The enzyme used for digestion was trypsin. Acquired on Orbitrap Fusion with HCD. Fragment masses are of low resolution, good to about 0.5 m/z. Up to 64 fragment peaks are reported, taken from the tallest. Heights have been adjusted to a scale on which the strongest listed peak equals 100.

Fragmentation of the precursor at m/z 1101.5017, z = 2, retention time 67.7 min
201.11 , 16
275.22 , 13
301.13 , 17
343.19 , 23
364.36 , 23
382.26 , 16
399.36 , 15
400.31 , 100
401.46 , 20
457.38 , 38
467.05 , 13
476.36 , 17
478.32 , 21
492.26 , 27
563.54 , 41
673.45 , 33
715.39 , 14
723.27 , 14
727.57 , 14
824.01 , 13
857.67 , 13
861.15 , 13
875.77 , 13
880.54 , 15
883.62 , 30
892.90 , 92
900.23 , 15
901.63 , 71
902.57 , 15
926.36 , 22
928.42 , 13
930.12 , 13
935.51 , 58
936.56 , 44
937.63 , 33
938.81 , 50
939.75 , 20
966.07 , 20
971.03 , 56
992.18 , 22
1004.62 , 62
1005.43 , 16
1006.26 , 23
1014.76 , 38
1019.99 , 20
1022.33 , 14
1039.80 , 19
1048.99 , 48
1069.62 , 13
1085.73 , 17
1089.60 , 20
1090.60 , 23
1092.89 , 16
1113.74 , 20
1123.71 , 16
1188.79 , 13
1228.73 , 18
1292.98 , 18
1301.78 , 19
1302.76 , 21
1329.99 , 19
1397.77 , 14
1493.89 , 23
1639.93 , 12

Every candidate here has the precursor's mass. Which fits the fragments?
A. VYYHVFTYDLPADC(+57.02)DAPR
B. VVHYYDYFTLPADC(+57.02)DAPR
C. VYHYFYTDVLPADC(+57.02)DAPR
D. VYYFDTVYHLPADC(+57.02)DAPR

C - VYHYFYTDVLPADC(+57.02)DAPR. How many b and y ions does each candidate match? 10 for A, 7 for B, 14 for C and 7 for D.

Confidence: 0.99
Peak annotations:
- 343.19: y3
- 382.26: b3-H2O
- 400.31: b3
- 401.46: b3 isotope
- 563.54: b4
- 715.39: y6-H2O
- 883.62: y8-H2O
- 901.63: y8
- 902.57: y8 isotope
- 1014.76: y9
- 1089.60: b8
- 1092.89: precursor-H2O++
- 1113.74: y10
- 1188.79: b9
- 1228.73: y11
- 1301.78: b10
- 1329.99: y12
- 1639.93: y14